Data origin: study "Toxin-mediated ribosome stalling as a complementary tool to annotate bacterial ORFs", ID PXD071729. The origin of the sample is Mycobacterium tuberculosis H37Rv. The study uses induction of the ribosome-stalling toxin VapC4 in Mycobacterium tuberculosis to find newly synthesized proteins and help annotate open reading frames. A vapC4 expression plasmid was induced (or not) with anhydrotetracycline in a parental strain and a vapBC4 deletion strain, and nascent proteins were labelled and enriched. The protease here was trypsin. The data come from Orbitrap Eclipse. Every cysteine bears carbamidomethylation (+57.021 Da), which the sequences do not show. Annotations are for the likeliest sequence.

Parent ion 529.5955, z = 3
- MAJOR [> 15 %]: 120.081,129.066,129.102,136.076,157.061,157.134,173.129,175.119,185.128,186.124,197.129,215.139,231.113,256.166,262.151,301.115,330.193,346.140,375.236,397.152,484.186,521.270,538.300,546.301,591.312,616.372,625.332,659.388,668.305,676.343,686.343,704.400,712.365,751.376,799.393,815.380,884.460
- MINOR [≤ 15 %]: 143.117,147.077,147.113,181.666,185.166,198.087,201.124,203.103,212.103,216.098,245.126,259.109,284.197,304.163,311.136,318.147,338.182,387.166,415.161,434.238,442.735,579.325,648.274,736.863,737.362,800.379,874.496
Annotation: 175.119 is y1 +R, 884.460 is y9, 442.735 is y9++, 686.343 is y14++, 216.098 is b2 +TN, 800.379 is b8, 198.087 is b2-H2O
Candidate sequences:
- TNCAAGKPSSGPNLGR (90%)
PTMs: only the fixed ones
Precursor error: +1.0 ppm
Intensity explained: 12%
Source protein: Conserved protein (Rv3463, I6X7D4)
Residues: 2-17
Species: Mycobacterium tuberculosis
Neutral mass: 1585.765 Da
Residues the ladder does not order: T1-N2, C3-K7, S9-G15